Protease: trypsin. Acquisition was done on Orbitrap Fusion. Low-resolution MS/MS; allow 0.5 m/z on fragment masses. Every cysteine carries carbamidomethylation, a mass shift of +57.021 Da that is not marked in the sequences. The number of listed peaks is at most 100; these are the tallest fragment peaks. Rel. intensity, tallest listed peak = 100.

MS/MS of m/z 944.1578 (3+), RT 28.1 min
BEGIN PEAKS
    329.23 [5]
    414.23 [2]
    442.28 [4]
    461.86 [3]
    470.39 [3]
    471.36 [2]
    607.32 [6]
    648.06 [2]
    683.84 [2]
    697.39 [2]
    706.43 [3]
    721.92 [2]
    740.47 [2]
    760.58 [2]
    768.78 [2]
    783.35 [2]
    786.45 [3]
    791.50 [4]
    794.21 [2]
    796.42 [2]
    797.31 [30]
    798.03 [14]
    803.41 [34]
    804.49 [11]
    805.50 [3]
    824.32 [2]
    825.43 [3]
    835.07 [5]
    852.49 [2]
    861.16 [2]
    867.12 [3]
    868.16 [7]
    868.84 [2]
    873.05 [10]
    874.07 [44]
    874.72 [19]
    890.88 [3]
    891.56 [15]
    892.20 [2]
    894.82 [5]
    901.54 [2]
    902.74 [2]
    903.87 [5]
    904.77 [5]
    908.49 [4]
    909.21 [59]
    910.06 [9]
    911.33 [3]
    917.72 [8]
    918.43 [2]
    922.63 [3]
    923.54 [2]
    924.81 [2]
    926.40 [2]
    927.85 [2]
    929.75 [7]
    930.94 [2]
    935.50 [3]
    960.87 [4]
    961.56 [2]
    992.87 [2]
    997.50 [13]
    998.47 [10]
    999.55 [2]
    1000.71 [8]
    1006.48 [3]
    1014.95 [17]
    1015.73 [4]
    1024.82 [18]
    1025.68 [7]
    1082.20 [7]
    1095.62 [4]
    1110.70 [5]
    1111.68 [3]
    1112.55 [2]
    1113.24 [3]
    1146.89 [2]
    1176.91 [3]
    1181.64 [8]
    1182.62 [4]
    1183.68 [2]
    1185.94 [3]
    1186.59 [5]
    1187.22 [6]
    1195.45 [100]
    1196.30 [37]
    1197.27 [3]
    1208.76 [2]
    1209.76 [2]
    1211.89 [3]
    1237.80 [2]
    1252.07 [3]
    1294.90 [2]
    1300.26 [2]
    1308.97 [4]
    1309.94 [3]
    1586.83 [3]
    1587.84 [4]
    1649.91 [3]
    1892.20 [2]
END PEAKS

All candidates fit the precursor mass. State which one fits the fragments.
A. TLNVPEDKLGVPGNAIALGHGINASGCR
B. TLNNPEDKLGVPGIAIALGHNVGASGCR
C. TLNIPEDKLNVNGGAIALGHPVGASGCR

C, namely TLNIPEDKLNVNGGAIALGHPVGASGCR. Per candidate, the matched b and y ions number 7 for A, 19 for B and 33 for C.

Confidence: 0.99
Annotated peaks: b3 = 329.23, b4 = 442.28, y6 = 607.32, y7 = 706.43, y16²⁺ = 740.47, y8-NH3 = 786.45, y17²⁺ or y24³⁺ = 797.31, y8 = 803.41, y8 13C = 804.49, b16²⁺ = 825.43, b17²⁺ = 861.16, y26³⁺ = 873.05, b18²⁺ = 917.72, y10 = 997.50, y10 13C = 998.47, b20²⁺ = 1014.95, y21²⁺ = 1024.82, y22²⁺ = 1082.20, b24²⁺ = 1176.91, y12 = 1181.64, y12 13C = 1182.62, y24²⁺ = 1195.45, b11 = 1237.80, b16 = 1649.91